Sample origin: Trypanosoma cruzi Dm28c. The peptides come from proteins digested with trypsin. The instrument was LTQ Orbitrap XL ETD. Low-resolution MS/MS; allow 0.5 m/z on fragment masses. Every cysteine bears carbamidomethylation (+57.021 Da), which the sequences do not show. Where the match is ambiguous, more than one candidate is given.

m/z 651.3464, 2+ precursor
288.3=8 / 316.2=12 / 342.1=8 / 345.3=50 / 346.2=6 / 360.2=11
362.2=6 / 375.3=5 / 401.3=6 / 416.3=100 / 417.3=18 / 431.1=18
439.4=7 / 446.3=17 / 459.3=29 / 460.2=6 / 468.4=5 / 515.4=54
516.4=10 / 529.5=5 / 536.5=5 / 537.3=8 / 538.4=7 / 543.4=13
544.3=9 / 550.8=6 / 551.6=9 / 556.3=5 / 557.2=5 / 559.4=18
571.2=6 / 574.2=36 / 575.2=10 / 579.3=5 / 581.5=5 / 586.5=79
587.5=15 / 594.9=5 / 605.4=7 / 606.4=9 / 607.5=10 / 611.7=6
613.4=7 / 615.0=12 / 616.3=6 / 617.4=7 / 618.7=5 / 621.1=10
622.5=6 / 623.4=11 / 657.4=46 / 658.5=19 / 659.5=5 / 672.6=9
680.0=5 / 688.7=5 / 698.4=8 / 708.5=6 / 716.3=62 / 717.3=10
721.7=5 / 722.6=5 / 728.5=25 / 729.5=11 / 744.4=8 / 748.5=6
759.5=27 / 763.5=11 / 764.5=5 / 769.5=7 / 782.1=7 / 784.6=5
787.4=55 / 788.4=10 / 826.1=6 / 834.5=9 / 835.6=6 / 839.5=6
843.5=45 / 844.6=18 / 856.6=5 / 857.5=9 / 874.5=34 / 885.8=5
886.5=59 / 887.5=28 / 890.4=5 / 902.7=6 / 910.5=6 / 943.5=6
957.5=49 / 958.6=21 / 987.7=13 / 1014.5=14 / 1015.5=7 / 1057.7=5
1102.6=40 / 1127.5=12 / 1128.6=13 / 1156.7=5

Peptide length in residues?
13 residues in total.

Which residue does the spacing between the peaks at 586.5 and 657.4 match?
Difference 70.9, in line with alanine (A) (residue mass 71.0).

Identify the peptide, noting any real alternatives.
* [-17.0265]-QTFVDAAAVAGLR [99%]

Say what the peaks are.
{"y2": 288.3, "y3": 345.3, "y4": 416.3, "y5": 515.4, "y6": 586.5, "y7": 657.4, "y8": 728.5, "y9": 843.5, "b3": 360.2, "b4": 459.3, "b5": 574.2, "b7": 716.3, "b8": 787.4, "b9": 886.5, "b10": 957.5, "b11": 1014.5, "b12": 1127.5, "b3-H2O": 342.1, "b5-H2O": 556.3, "b7-H2O": 698.4, "a4": 431.1, "y4 iso1": 417.3, "b4 iso1": 460.2, "y5 iso1": 516.4, "b5 iso1": 575.2, "y6 iso1": 587.5, "y7 iso1": 658.5, "b7 iso1": 717.3, "y8 iso1": 729.5, "b8 iso1": 788.4, "y9 iso1": 844.6, "b9 iso1": 887.5, "b10 iso1": 958.6, "b11 iso1": 1015.5}